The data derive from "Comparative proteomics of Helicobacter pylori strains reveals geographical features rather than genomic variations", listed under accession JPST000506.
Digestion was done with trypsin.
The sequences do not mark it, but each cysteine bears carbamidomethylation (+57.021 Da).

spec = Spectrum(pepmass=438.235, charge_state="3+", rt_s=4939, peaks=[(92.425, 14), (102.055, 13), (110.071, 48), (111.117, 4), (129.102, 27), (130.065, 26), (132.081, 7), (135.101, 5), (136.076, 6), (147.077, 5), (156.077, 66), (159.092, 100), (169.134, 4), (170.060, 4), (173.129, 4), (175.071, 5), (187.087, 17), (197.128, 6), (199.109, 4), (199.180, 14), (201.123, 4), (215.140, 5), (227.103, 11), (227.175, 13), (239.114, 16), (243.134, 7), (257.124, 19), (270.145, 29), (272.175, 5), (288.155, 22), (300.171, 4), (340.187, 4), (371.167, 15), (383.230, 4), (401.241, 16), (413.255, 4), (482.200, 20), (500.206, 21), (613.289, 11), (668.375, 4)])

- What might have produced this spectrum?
  1) SSILLWLENTH 0.99

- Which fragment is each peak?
  156.077: y1+
257.124: y2+
371.167: y3+
500.206: y4+
613.289: y5+
175.071: b2+
288.155: b3+
401.241: b4+
239.114: y2-H2O+
482.200: y4-H2O+
270.145: b3-H2O+
383.230: b4-H2O+
147.077: a2+
173.129: SI-CO internal
199.180: IL-CO internal
201.123: SI internal
215.140: LE-CO internal
227.175: IL internal
243.134: LE internal
272.175: LW-CO internal
300.171: LW internal
413.255: LLW internal
102.055: immonium E
110.071: immonium H
159.092: immonium W

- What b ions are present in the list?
  b2, b3 and b4.